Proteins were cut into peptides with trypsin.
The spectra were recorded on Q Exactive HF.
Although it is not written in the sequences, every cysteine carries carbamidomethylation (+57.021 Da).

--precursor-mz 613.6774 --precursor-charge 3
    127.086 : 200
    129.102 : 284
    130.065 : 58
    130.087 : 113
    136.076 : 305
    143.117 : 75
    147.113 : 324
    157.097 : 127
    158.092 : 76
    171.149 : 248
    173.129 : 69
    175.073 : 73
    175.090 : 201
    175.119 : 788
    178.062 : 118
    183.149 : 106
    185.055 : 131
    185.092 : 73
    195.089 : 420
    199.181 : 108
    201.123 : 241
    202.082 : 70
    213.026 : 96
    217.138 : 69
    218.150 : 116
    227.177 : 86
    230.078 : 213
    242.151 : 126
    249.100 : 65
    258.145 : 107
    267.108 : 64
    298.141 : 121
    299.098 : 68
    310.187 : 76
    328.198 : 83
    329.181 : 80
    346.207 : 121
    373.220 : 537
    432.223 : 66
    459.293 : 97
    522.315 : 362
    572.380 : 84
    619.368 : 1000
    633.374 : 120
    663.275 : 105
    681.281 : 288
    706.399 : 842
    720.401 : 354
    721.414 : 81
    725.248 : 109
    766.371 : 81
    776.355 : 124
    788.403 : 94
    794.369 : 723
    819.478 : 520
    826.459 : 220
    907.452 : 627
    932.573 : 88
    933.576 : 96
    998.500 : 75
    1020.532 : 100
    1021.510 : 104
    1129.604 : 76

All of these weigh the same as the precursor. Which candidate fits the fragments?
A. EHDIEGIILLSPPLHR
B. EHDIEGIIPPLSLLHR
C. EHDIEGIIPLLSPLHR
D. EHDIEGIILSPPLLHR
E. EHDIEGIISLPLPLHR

Chosen: A (EHDIEGIILLSPPLHR). Count of matched b and y ions: 12 for A, 6 for B, 7 for C, 8 for D and 7 for E.

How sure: 99%
Fragment assignments: 157.097 -> int SP-CO; 158.092 -> y1-NH3; 173.129 -> int LS-CO; 175.119 -> y1; 185.092 -> int SP; 199.181 -> int II-CO; 201.123 -> int LS; 227.177 -> int II; 249.100 -> b2-H2O; 267.108 -> b2; 310.187 -> y5(2+); 522.315 -> y4; 619.368 -> y5; 663.275 -> b6-H2O; 681.281 -> b6; 706.399 -> y6; 766.371 -> a7; 776.355 -> b7-H2O; 794.369 -> b7; 819.478 -> y7; 907.452 -> b8; 932.573 -> y8; 933.576 -> y8 13C; 1020.532 -> b9